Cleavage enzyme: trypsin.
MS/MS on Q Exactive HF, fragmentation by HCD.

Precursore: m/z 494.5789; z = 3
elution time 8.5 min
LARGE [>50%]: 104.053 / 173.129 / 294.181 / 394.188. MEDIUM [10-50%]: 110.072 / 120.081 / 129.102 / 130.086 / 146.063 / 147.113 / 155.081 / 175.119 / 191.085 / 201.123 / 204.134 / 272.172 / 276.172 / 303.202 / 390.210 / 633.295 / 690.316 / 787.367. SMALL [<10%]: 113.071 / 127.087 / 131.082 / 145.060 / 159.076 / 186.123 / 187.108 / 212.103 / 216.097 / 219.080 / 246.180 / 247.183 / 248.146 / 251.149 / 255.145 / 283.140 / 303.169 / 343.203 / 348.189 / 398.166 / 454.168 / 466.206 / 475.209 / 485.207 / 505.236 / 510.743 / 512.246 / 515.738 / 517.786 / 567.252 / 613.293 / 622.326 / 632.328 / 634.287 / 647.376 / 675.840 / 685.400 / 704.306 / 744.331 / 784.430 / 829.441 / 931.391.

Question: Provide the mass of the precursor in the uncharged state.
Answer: From (m/z − 1.00728) × 3 we get 1480.715 Da.

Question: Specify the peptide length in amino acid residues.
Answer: Peptide length = 15 residues.

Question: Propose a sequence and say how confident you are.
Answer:
1. MSGGDHLHSGTVVGK | 0.99

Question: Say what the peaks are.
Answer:
imm M	104.05
y1	147.11
y1-H2O	129.10
y2	204.13
y1-NH3	130.09
a2	191.09
y3	303.20
imm H	110.07
y8	784.43
y14^2+	675.84
y2-H2O	186.12
b2	219.08
y13^2+	632.33
y2-NH3	187.11
y7	647.38
y10^2+	517.79

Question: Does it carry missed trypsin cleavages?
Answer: None present.

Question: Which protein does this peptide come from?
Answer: Ribulose bisphosphate carboxylase large chain (rbcL, P00877), residues 320 to 334.